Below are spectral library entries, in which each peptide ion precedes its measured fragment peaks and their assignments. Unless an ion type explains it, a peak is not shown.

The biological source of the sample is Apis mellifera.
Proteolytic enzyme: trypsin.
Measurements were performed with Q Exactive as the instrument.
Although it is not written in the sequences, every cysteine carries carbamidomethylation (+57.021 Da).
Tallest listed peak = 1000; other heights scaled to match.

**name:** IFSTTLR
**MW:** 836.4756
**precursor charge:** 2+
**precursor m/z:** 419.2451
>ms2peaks
120.081(484) "imm F"
158.092(47) "y1-NH3"
175.119(183) "y1"
187.145(41) "internal TL-CO"
215.139(32) "internal TL"
233.165(277) "a2"
261.161(35) "b2"
271.177(55) "y2-NH3"
288.203(19) "y2"
372.223(47) "y3-NH3"
389.251(31) "y3"
490.297(106) "y4"
559.318(39) "y5-H2O"
560.307(39) "y5-NH3"
577.330(1000) "y5"
706.387(183) "y6-H2O"
724.398(610) "y6"
Confidence: confident, 99%

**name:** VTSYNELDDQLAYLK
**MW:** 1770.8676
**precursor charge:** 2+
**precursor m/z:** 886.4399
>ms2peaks
130.086(311) "y1-NH3"
136.075(1000) "imm Y"
147.113(663) "y1"
173.129(447) "a2"
183.113(475) "b2-H2O"
201.123(606) "b2"
260.195(447) "y2"
270.144(742) "b3-H2O"
423.261(465) "y3"
494.297(626) "y4"
548.237(158) "b5-NH3"
735.442(182) "y6"
850.465(323) "y7"
965.497(804) "y8"
1078.578(776) "y9"
1321.654(446) "y11"
Confidence: confident, 99%

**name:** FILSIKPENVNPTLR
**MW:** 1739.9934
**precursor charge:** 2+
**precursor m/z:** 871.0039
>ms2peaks
120.081(53) "imm F"
175.119(25) "y1"
201.124(26) "internal LS"
227.176(22) "internal IL"
233.165(150) "a2"
242.186(22) "internal IK"
261.160(184) "b2"
296.196(35) "internal ILS-H2O"
314.208(10) "internal ILS"
374.243(42) "b3"
443.265(160) "b4-H2O"
461.274(70) "b4"
486.307(33) "y4"
556.348(25) "b5-H2O"
583.316(10) "y5-NH3"
600.344(23) "y5"
813.458(61) "y7"
942.496(31) "y8"
1022.532(11) "y9-NH3"
1039.553(1000) "y9"
1167.647(346) "y10"
1280.741(55) "y11"
1367.765(94) "y12"
1480.850(89) "y13"
Confidence: confident, 99%

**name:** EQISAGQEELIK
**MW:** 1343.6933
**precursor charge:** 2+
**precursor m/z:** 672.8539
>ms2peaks
129.066(438) "internal AG"
129.102(146) "y1-H2O"
130.086(115) "y1-NH3"
147.113(169) "y1"
183.113(68) "internal IS-H2O"
201.124(73) "internal IS"
215.138(98) "internal EL-CO"
240.097(637) "b2-H2O"
241.080(170) "b2-NH3"
243.135(51) "internal EL"
258.108(507) "b2"
259.090(41) "internal EE"
260.197(113) "y2"
315.130(31) "internal GQE"
353.182(84) "b3-H2O"
372.176(82) "internal EEL"
373.279(132) "y3"
440.213(87) "b4-H2O"
444.172(32) "internal GQEE"
502.324(151) "y4"
512.235(75) "b5-NH3"
529.261(30) "b5"
631.363(152) "y5"
697.315(120) "b7-NH3"
742.394(38) "y6-NH3"
816.445(694) "y7"
887.485(349) "y8"
957.489(39) "y9-NH3"
974.516(1000) "y9"
1087.602(307) "y10"
Confidence: confident, 99%